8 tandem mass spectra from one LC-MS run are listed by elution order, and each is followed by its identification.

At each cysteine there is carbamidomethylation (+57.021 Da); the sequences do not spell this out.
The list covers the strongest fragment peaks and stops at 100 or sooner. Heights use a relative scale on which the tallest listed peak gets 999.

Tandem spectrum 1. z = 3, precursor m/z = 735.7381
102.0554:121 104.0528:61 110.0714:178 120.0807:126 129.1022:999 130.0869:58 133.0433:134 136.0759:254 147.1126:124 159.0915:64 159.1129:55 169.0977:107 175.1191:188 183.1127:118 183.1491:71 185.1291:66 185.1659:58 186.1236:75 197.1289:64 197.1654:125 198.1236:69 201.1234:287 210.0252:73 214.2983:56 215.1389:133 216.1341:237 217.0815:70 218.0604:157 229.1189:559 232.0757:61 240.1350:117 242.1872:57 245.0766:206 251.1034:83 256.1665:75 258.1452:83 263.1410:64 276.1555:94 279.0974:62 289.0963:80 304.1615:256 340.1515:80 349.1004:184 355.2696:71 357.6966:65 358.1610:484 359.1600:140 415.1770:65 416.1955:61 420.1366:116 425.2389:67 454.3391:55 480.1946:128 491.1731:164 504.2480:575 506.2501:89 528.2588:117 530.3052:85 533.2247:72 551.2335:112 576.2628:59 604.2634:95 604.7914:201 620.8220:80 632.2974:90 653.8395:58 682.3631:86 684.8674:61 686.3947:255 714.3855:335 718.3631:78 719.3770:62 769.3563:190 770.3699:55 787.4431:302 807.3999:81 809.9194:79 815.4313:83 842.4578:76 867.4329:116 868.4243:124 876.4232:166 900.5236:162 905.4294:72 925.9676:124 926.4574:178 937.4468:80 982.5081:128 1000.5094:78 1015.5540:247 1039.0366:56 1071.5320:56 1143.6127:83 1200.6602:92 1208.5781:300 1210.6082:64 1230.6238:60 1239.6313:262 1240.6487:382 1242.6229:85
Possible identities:
1. KLLVGSEDYGKDLTGVQNLR (90%)
Theoretical neutral mass: 2204.1801 Da
Mass error: +5.6 ppm
Stretches of unproven order: G5-D8, G10-K11, G15-V16, Q17-L19
Assignments:
| m/z | ion |
|---|---|
| 102.0554 | Imm-E |
| 136.0759 | Imm-Y |
| 175.1191 | y1 |
| 242.1872 | b2 |
| 355.2696 | b3 |
| 454.3391 | b4 |
| 530.3052 | y4 |
| 682.3631 | y12²⁺ |
| 686.3947 | y6 |
| 787.4431 | y7 |
| 842.4578 | b8 |
| 867.4329 | y16-H2O²⁺ |
| 876.4232 | y16²⁺ |
| 900.5236 | y8 |
| 925.9676 | y17²⁺ |
| 982.5081 | y18²⁺ |
| 1015.5540 | y9 |
| 1039.0366 | y19²⁺ |
| 1200.6602 | y11 |
Looks chimeric with: LDEIDYSKPAAGQTPLPMEK (3+), giving y1 147.1126, b2 229.1189, y2 276.1555, b3 358.1610, y4 504.2480, y6 714.3855, y7 815.4313, y9 1000.5094

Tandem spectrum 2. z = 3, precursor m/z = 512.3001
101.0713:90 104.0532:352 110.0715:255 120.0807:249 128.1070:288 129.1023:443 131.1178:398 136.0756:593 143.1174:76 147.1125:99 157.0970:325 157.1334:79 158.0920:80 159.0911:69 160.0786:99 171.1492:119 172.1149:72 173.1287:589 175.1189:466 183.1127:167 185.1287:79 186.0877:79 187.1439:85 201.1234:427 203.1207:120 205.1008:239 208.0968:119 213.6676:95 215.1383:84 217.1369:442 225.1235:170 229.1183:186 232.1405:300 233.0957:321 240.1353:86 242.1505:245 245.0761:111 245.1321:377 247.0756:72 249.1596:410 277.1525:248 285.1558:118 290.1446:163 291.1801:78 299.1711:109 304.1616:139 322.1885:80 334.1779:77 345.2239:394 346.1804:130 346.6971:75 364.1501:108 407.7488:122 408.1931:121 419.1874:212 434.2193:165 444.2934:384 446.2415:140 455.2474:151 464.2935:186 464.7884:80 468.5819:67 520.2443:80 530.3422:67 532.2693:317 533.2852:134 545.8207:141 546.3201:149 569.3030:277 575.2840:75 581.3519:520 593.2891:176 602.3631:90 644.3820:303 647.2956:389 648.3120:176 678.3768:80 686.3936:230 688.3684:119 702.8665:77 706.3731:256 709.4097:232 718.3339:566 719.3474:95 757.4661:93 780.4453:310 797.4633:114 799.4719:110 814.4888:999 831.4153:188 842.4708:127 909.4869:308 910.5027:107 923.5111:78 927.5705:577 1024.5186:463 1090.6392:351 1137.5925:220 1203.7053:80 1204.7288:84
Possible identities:
1. VTMLYLGLNNIRK (90%)
Theoretical neutral mass: 1533.8701 Da
Mass error: +5.4 ppm
Stretches of unproven order: V1-T2, N10-R12
Assignments:
| m/z | ion |
|---|---|
| 104.0532 | Imm-M |
| 129.1023 | y1-H2O |
| 136.0756 | Imm-Y |
| 147.1125 | y1 |
| 173.1287 | a2 |
| 183.1127 | b2-H2O |
| 201.1234 | b2 |
| 285.1558 | int(GLN) |
| 334.1779 | int(YLG) |
| 346.1804 | int(TML) |
| 407.7488 | y7²⁺ |
| 408.1931 | int(MLY) |
| 464.2935 | y8²⁺ |
| 530.3422 | y4 |
| 545.8207 | y9²⁺ |
| 546.3201 | y9²⁺ isotope |
| 602.3631 | y10²⁺ |
| 644.3820 | y5 |
| 757.4661 | y6 |
| 797.4633 | y7-NH3 |
| 814.4888 | y7 |
| 927.5705 | y8 |
| 1090.6392 | y9 |
Looks chimeric with: IQGVLDEAQHVLGR (3+), giving y1 175.1189, y2 232.1405, b2 242.1505, b3 299.1711, y3 345.2239, y4 444.2934, y5 581.3519, y6 709.4097, y7 780.4453, y8 909.4869, y9 1024.5186, y10 1137.5925

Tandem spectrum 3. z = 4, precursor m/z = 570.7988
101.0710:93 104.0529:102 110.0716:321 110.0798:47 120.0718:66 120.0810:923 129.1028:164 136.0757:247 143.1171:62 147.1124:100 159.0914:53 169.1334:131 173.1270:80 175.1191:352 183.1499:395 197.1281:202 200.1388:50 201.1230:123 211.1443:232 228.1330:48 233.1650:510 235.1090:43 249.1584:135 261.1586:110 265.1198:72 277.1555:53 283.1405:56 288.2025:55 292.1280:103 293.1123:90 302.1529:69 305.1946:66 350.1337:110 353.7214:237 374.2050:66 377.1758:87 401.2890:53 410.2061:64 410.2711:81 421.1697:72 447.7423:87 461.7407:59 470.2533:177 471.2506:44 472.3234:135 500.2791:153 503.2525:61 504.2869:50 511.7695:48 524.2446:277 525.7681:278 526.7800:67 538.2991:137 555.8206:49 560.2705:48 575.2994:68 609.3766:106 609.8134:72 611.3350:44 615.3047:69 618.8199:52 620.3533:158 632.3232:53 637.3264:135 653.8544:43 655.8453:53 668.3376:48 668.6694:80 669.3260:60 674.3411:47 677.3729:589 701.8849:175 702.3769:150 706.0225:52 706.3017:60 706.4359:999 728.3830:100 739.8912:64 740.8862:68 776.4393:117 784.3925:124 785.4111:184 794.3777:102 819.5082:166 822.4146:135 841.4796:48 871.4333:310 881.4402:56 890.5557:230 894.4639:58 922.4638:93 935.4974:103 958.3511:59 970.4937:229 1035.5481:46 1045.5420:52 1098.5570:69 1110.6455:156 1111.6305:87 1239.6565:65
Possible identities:
1. FISLRPETTHQVSFLFSDR (99%)
Theoretical neutral mass: 2279.1699 Da
Mass error: -1.7 ppm
Stretches of unproven order: F1-I2, S3-H10, S17-D18
Assignments:
| m/z | ion |
|---|---|
| 101.0710 | Imm-Q |
| 110.0716 | Imm-H |
| 120.0810 | Imm-F |
| 175.1191 | y1 |
| 233.1650 | a2 |
| 261.1586 | b2 |
| 350.1337 | int(FSD) |
| 377.1758 | y3 |
| 524.2446 | y4 |
| 637.3264 | y5 |
| 655.8453 | b11²⁺ |
| 739.8912 | b13-H2O²⁺ |
| 784.3925 | y6 |
| 822.4146 | b14²⁺ |
| 871.4333 | y7 |
| 970.4937 | y8 |
| 1098.5570 | y9 |

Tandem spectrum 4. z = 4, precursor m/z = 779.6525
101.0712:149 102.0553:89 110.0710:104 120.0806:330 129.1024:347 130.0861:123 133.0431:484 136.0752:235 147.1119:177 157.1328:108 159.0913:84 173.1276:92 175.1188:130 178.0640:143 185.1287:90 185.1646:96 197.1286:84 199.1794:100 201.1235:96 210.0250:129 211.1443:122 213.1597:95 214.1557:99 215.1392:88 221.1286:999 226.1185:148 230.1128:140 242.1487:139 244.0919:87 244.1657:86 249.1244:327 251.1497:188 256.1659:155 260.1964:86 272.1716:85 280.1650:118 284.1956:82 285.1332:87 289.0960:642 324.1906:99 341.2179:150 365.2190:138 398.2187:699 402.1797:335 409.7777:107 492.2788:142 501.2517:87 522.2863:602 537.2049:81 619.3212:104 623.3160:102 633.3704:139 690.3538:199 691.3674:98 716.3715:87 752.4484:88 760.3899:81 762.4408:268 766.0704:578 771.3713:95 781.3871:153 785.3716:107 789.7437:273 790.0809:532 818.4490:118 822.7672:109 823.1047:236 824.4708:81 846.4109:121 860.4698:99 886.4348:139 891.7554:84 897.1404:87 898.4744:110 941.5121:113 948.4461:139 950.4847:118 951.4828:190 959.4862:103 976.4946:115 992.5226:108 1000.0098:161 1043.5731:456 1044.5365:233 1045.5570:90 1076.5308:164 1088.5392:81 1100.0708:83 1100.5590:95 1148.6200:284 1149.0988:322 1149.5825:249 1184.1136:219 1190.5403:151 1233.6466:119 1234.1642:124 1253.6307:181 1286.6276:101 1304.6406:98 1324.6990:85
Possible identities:
1. TFCQLVAPTVVKEVEQGADPQKACAQLK (99%)
Theoretical neutral mass: 3114.5842 Da
Mass error: -1.1 ppm
Stretches of unproven order: T1-F2, C3-Q4, T9-V10, E13-Q16, G17-D19, P20-Q21, C24-Q26
Assignments:
| m/z | ion |
|---|---|
| 101.0712 | Imm-Q |
| 102.0553 | Imm-E |
| 120.0806 | Imm-F |
| 129.1024 | y1-H2O |
| 130.0861 | y1-NH3 |
| 133.0431 | Imm-C(cam) |
| 147.1119 | y1 |
| 221.1286 | a2 |
| 244.0919 | int(GAD) |
| 249.1244 | b2 |
| 260.1964 | y2 |
| 284.1956 | int(LVA) |
| 341.2179 | int(QLV) |
| 402.1797 | int(CQL) |
| 522.2863 | y9²⁺ |
| 537.2049 | b4 |
| 619.3212 | y5 |
| 690.3538 | y6 |
| 766.0704 | y21³⁺ |
| 789.7437 | y22³⁺ |
| 790.0809 | y22³⁺ isotope |
| 818.4490 | y7 |
| 822.7672 | y23³⁺ |
| 823.1047 | y23³⁺ isotope |
| 860.4698 | y24³⁺ |
| 886.4348 | y16²⁺ |
| 950.4847 | y17²⁺ |
| 1000.0098 | y18²⁺ |
| 1043.5731 | y9 |
| 1076.5308 | b20-H2O²⁺ |
| 1100.0708 | y20²⁺ |
| 1100.5590 | b10-NH3 |
| 1148.6200 | y21²⁺ |
| 1149.5825 | b21²⁺ |
| 1184.1136 | y22²⁺ |
| 1233.6466 | y23²⁺ |
| 1286.6276 | y12 |
Looks chimeric with: AALLNQYYQEAFK (2+), giving b3 256.1659, y3 365.2190, y7 948.4461, y9 1190.5403

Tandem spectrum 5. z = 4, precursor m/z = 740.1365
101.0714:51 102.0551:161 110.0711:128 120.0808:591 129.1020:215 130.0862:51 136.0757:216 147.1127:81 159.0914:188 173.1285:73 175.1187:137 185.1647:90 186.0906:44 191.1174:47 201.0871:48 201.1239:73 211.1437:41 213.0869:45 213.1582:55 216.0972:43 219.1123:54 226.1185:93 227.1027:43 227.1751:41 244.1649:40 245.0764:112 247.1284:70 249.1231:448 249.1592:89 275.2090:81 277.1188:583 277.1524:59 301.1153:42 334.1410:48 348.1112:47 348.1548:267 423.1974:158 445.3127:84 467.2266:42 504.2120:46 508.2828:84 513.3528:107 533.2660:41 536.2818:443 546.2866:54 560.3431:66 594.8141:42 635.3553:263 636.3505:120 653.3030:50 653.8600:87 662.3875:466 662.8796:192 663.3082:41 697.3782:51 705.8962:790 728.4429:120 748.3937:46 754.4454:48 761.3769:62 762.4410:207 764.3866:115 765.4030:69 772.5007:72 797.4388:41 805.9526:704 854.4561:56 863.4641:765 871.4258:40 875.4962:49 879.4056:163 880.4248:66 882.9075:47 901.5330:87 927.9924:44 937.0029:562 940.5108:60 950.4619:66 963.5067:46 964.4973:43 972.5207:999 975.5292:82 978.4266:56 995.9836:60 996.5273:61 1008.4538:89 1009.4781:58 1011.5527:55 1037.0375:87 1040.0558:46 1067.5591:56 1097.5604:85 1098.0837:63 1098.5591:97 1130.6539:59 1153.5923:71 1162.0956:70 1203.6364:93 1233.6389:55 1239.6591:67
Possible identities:
1. HGIDIVEDEAENQLHKEVEVIDGIKK (99%)
Theoretical neutral mass: 2956.5142 Da
Mass error: +0.9 ppm
Stretches of unproven order: H1-D4, A10-E11, N12-Q13, L14-E17, V20-I21, G23-I24
Assignments:
| m/z | ion |
|---|---|
| 101.0714 | Imm-Q |
| 102.0551 | Imm-E |
| 110.0711 | Imm-H |
| 129.1020 | y1-H2O |
| 130.0862 | y1-NH3 |
| 147.1127 | y1 |
| 275.2090 | y2 |
| 423.1974 | b4 |
| 445.3127 | y4 |
| 536.2818 | b5 |
| 560.3431 | y5 |
| 635.3553 | b6 |
| 653.3030 | b17³⁺ |
| 754.4454 | y13²⁺ |
| 764.3866 | b7 |
| 772.5007 | y7 |
| 875.4962 | y15²⁺ |
| 879.4056 | b8 |
| 901.5330 | y8 |
| 975.5292 | y17²⁺ |
| 1008.4538 | b9 |
| 1040.0558 | y18²⁺ |
| 1097.5604 | y19²⁺ |
| 1153.5923 | y20-NH3²⁺ |
| 1162.0956 | y20²⁺ |
Looks chimeric with: DQGACGSCWAFGCVEAATDR (3+), giving y1 175.1187, b3 301.1153, y5 533.2660, y7 761.3769, y9 978.4266

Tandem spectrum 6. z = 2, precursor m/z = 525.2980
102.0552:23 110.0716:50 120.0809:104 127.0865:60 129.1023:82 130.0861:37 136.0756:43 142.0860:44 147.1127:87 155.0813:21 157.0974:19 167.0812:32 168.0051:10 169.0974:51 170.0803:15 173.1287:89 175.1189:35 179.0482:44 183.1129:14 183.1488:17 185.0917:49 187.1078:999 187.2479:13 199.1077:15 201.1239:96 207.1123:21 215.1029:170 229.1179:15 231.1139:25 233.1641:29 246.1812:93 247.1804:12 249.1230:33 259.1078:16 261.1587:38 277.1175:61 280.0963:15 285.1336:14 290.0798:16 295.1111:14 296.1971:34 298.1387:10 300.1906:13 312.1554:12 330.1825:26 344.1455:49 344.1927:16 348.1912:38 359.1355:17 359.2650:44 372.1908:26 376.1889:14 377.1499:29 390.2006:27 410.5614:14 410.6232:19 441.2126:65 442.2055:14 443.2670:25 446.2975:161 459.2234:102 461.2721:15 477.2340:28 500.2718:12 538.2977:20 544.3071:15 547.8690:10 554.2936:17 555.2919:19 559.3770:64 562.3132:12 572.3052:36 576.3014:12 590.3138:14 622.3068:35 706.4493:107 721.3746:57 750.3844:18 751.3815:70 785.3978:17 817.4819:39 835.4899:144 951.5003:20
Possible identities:
1. DVEFISLVK (99%)
Theoretical neutral mass: 1048.5805 Da
Mass error: +0.9 ppm
Stretches of unproven order: D1-V2
Assignments:
| m/z | ion |
|---|---|
| 102.0552 | Imm-E |
| 120.0809 | Imm-F |
| 129.1023 | y1-H2O |
| 130.0861 | y1-NH3 |
| 147.1127 | y1 |
| 173.1287 | int(IS-CO) |
| 183.1129 | int(IS-H2O) |
| 187.1078 | a2 |
| 201.1239 | int(IS) |
| 215.1029 | b2 |
| 229.1179 | int(VE) |
| 233.1641 | int(FI-CO) |
| 246.1812 | y2 |
| 249.1230 | int(EF-CO) |
| 259.1078 | int(EF-H2O) |
| 261.1587 | int(FI) |
| 277.1175 | int(EF) |
| 300.1906 | int(SLV) |
| 330.1825 | int(FIS-H2O) |
| 344.1455 | b3 |
| 348.1912 | int(FIS) |
| 359.2650 | y3 |
| 372.1908 | int(EFI-H2O) |
| 376.1889 | int(VEF) |
| 390.2006 | int(EFI) |
| 446.2975 | y4 |
| 461.2721 | int(FISL) |
| 477.2340 | int(EFIS) |
| 559.3770 | y5 |
| 706.4493 | y6 |
| 817.4819 | y7-H2O |
| 835.4899 | y7 |

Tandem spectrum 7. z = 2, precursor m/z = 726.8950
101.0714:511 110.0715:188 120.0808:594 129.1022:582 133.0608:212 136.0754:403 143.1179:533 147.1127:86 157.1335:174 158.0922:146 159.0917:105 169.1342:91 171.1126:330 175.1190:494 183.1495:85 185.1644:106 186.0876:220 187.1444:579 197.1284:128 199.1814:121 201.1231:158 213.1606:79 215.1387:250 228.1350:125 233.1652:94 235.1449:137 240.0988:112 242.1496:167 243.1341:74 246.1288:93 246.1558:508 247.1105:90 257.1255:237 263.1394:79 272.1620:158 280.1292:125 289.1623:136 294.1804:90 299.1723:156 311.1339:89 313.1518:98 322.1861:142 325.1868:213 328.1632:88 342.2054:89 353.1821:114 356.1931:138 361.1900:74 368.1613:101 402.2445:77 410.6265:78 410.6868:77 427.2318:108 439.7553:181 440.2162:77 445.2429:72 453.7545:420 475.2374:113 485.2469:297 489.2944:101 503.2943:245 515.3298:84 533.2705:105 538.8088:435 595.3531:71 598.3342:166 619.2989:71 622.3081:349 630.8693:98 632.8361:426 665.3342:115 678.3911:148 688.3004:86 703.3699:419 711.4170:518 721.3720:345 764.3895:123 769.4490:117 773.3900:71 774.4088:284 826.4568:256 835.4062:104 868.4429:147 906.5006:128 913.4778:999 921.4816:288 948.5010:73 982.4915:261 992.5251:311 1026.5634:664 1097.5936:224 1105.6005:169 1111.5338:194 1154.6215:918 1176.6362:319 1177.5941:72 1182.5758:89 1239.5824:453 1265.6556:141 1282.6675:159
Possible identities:
1. AVQGAISDILYFR (99%)
Theoretical neutral mass: 1451.7773 Da
Mass error: -1.2 ppm
Stretches of unproven order: A1-V2
Assignments:
| m/z | ion |
|---|---|
| 101.0714 | Imm-Q |
| 120.0808 | Imm-F |
| 136.0754 | Imm-Y |
| 143.1179 | a2 |
| 158.0922 | y1-NH3 |
| 171.1126 | b2 |
| 175.1190 | y1 |
| 242.1496 | int(GAI) |
| 257.1255 | int(QGA) |
| 272.1620 | int(AIS) |
| 299.1723 | b3 |
| 322.1861 | y2 |
| 342.2054 | int(DIL) |
| 356.1931 | b4 |
| 427.2318 | b5 |
| 485.2469 | y3 |
| 598.3342 | y4 |
| 632.8361 | y11-H2O²⁺ |
| 711.4170 | y5 |
| 826.4568 | y6 |
| 913.4778 | y7 |
| 1026.5634 | y8 |
| 1097.5936 | y9 |
| 1154.6215 | y10 |
| 1265.6556 | y11-NH3 |
| 1282.6675 | y11 |
Looks chimeric with: KIALLDDHVALAFAGLTADAR (3+), giving y2 246.1558, y5 533.2705, y7 703.3699, b7 769.4490, y8 774.4088, b8 906.5006, y9 921.4816, y11 1105.6005, y12 1176.6362

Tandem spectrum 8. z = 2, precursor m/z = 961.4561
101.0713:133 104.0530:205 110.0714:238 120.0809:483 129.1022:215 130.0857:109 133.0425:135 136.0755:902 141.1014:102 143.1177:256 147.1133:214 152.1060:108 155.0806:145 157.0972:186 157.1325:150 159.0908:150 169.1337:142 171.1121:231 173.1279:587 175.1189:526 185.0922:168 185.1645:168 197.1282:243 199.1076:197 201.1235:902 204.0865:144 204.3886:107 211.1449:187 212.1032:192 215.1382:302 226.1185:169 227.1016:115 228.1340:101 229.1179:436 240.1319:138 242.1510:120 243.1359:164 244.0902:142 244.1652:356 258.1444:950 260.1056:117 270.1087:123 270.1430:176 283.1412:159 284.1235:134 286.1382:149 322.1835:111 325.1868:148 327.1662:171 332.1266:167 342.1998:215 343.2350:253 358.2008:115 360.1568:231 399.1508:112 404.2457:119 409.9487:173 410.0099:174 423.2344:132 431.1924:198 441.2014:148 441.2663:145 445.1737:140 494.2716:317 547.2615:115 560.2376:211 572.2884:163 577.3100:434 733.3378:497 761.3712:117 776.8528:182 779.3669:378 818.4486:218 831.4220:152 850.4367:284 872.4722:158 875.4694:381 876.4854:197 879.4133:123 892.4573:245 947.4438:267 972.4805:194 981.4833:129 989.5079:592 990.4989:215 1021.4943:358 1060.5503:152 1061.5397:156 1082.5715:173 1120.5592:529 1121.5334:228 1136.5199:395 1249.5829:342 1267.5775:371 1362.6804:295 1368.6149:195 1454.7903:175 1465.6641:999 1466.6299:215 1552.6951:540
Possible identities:
1. DIMAEIEMNGPVQATFR (99%)
Theoretical neutral mass: 1920.9074 Da
Mass error: -5.1 ppm
Stretches of unproven order: D1-I2, P11-Q13
Assignments:
| m/z | ion |
|---|---|
| 101.0713 | Imm-Q |
| 104.0530 | Imm-M |
| 120.0809 | Imm-F |
| 175.1189 | y1 |
| 201.1235 | a2 |
| 229.1179 | b2 |
| 322.1835 | y2 |
| 325.1868 | int(PVQ) |
| 332.1266 | int(MAE) |
| 360.1568 | b3 |
| 423.2344 | y3 |
| 431.1924 | b4 |
| 494.2716 | y4 |
| 560.2376 | b5 |
| 818.4486 | y7 |
| 875.4694 | y8 |
| 972.4805 | y9-NH3 |
| 989.5079 | y9 |
| 1120.5592 | y10 |
| 1249.5829 | y11 |
| 1362.6804 | y12 |
Looks chimeric with: SIGISPTMDEISDMLGTR (2+), giving b3 258.1444, y5 577.3100, y7 779.3669, y8 892.4573, y9 1021.4943, y10 1136.5199, y12 1368.6149, y13 1465.6641, y14 1552.6951

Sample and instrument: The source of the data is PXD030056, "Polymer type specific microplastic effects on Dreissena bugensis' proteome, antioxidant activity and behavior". Taxon: Dreissena rostriformis bugensis. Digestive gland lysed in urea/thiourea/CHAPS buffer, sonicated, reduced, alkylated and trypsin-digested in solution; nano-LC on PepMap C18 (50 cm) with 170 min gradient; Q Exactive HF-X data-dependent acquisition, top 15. The protease here was trypsin. Instrument = Q Exactive HF-X.